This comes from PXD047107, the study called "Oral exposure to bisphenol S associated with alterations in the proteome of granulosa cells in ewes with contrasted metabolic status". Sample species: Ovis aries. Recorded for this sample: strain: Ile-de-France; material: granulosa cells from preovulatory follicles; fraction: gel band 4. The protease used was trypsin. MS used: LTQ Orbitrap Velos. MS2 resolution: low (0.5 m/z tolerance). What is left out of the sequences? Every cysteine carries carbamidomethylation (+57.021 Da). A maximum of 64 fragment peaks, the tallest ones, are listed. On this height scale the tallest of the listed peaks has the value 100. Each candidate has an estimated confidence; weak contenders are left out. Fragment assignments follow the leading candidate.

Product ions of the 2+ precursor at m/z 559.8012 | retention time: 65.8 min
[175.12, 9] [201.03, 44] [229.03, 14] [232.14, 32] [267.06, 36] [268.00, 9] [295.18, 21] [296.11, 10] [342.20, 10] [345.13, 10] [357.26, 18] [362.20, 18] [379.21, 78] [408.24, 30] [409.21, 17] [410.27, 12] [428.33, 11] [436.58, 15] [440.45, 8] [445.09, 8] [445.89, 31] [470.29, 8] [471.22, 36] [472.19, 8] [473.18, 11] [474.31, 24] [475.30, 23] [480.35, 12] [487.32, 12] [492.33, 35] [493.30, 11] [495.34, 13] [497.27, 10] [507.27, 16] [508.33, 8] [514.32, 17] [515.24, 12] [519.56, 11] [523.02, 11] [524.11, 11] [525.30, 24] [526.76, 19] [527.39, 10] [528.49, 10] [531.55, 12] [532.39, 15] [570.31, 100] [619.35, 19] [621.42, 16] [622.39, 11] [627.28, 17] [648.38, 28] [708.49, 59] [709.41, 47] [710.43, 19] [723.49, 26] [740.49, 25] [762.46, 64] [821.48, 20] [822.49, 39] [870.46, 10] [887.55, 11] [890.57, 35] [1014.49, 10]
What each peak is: y1 +R 175.12 | y2 +G 232.14 | y3 +F 379.21 | y4 +L 492.33 | y6 +VG 648.38 | y7 +N 762.46 | y8 +Q 890.57 | y8(2+) 445.89 | b2 +DI 229.03 | b3 +Q 357.26 | b4 +N 471.22 | b5 +V 570.31 | b6 +G 627.28 | b7 +L 740.49 | b8 +F 887.55 | y3-17 362.20 | y4-18 474.31 | b8-17 870.46 | a2 201.03 | b4 M+1 472.19 | y4 M+1 493.30
Sequences that fit:
1) DIQNVGLFGR - very high
Formula: C49H79N15O15 | Theoretical neutral mass: 1117.5880 Da | Share of listed intensity explained: 47% | Cleavages seen: 8 of 9 | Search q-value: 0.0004 | Order not shown by the fragments: D1-I2